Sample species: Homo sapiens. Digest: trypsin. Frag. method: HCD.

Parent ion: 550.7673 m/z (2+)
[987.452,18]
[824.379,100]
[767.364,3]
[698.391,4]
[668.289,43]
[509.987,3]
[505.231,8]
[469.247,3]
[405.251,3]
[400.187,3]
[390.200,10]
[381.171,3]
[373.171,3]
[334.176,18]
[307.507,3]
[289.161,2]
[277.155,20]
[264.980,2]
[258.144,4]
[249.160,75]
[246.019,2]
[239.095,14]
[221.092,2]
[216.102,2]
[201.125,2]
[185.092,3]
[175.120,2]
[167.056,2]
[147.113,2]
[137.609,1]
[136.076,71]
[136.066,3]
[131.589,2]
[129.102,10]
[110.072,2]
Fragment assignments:
y1 +K	147.113
y3 +NE	390.200
y4 +D	505.231
y5 +Y	668.289
y6 +V	767.364
y7 +G	824.379
y8 +Y	987.452
b2 +LY	277.155
b3 +G	334.176
y1-H2O	129.102
y2-H2O	258.144
y3-NH3	373.171
a2	249.160
internal-YG	221.092
imm(Y)	136.076
Potential peptides:
1. LYGVYDNEK | 99%
PTMs: none | Monoisotopic mass: 1099.5186 Da | Precursor mass error: +1.3 ppm | Share of listed intensity explained: 86% | From protein: Inactive phospholipase D5 (PLD5, Q8N7P1) | Location: 287-295 | Protein's organism: Homo sapiens